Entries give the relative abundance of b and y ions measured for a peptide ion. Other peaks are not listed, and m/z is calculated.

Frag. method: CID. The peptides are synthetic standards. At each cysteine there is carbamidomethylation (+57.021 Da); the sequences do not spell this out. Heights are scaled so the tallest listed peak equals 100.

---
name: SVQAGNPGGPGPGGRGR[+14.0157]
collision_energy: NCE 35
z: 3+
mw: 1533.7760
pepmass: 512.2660
mz: [187.108, 315.166, 386.203, 412.728, 489.765, 546.786, 557.268, 575.297, 610.816, 674.845]
intensity: [9, 9, 10, 1, 27, 6, 2, 33, 65, 100]
assignment: ["b2", "b3", "b4", "y9++", "y11++", "y12++", "b6", "y13++", "y14++", "y15++"]

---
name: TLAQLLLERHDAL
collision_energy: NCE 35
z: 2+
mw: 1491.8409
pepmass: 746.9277
mz: [215.139, 286.176, 414.235, 455.225, 519.819, 527.319, 540.314, 588.348, 604.343, 611.326, 640.403, 645.862, 681.380, 696.404, 740.369, 753.487, 853.453, 882.529, 966.537, 1038.631, 1079.621, 1175.690, 1207.679, 1278.716]
intensity: [1, 3, 4, 8, 1, 7, 2, 12, 9, 32, 45, 94, 100, 5, 9, 2, 44, 4, 41, 22, 20, 5, 4, 6]
assignment: ["b2", "b3", "b4", "y4", "b9++", "b5", "y9++", "b10++", "y10++", "y5", "b6", "b11++", "b12++", "y12++", "y6", "b7", "y7", "b8", "y8", "b9", "y9", "b10", "y10", "y11"]

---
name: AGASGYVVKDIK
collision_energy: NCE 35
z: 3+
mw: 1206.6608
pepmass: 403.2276
mz: [129.066, 147.113, 200.103, 260.197, 287.135, 301.697, 344.156, 351.231, 375.224, 417.229, 432.763, 461.274, 474.743, 503.319, 504.790, 507.220, 531.285, 540.308, 568.819, 602.387, 606.288, 705.357]
intensity: [13, 2, 6, 58, 3, 1, 1, 1, 5, 1, 1, 13, 100, 2, 67, 2, 9, 89, 81, 1, 2, 2]
assignment: ["b2", "y1", "b3", "y2", "b4", "y5++", "b5", "y6++", "y3", "b9++", "y7++", "y8++", "b10++", "y4", "y9++", "b6", "b11++", "y10++", "y11++", "y5", "b7", "b8"]

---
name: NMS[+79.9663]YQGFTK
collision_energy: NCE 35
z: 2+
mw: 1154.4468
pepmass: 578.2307
mz: [246.091, 248.160, 372.190, 395.229, 413.089, 452.250, 455.689, 521.209, 704.211, 743.372, 761.232, 908.301, 910.371, 1009.349]
intensity: [26, 13, 2, 6, 14, 43, 2, 47, 13, 30, 3, 5, 100, 3]
assignment: ["b2", "y2", "y6++", "y3", "b3", "y4", "y7++", "y8++", "b5", "y6", "b6", "b7", "y7", "b8"]

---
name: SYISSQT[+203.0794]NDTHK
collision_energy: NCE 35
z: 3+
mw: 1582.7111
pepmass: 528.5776
mz: [251.103, 364.187, 451.219, 459.712, 500.246, 567.257, 610.773, 667.315, 748.847, 918.416]
intensity: [24, 8, 2, 2, 4, 8, 36, 100, 1, 1]
assignment: ["b2", "b3", "b4", "y6++", "y4", "y8++", "y9++", "y10++", "y11++", "y6"]

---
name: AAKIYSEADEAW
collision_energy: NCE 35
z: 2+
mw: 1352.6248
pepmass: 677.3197
mz: [205.097, 271.176, 276.134, 384.261, 405.177, 475.235, 520.204, 539.756, 547.324, 575.275, 591.241, 606.283, 634.356, 641.801, 720.284, 763.398, 807.316, 834.436, 949.463, 970.379, 1078.505, 1083.463, 1149.542, 1211.558]
intensity: [11, 3, 16, 8, 5, 3, 8, 24, 40, 95, 12, 7, 12, 4, 7, 20, 32, 20, 21, 11, 32, 9, 100, 2]
assignment: ["y1", "b3", "y2", "b4", "y3", "b9++", "y4", "b10++", "b5", "b11++", "y5", "y10++", "b6", "y11++", "y6", "b7", "y7", "b8", "b9", "y8", "b10", "y9", "b11", "y10"]

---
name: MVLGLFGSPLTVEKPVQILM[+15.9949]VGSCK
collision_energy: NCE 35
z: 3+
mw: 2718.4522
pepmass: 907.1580
mz: [344.200, 394.175, 401.222, 451.197, 514.306, 550.265, 624.328, 661.374, 688.375, 697.301, 718.396, 736.913, 752.897, 785.439, 802.431, 805.428, 810.385, 834.973, 852.955, 923.469, 955.545, 958.023, 1001.539, 1012.087, 1030.050, 1051.527, 1103.584, 1116.612, 1135.139, 1160.126, 1188.637, 1207.165, 1215.681, 1245.179, 1247.649]
intensity: [2, 1, 4, 1, 7, 1, 2, 8, 2, 2, 3, 2, 2, 1, 3, 4, 3, 1, 3, 2, 1, 36, 24, 1, 85, 2, 100, 2, 3, 16, 41, 1, 1, 28, 9]
assignment: ["b3", "y3", "b4", "y4", "b5", "y5", "y11++", "b6", "y12++", "y6", "b7", "b14++", "y13++", "b15++", "y14++", "b8", "y7", "b16++", "y15++", "y8", "b18++", "y17++", "y18++", "b19++", "y19++", "y9", "y20++", "b11", "b21++", "y21++", "y22++", "b23++", "b12", "y23++", "y11"]

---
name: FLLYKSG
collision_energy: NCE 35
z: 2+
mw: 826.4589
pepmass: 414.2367
mz: [261.160, 284.160, 291.166, 374.244, 376.721, 454.230, 567.314, 680.398]
intensity: [49, 1, 2, 9, 2, 17, 100, 3]
assignment: ["b2", "y5++", "y3", "b3", "b6++", "y4", "y5", "y6"]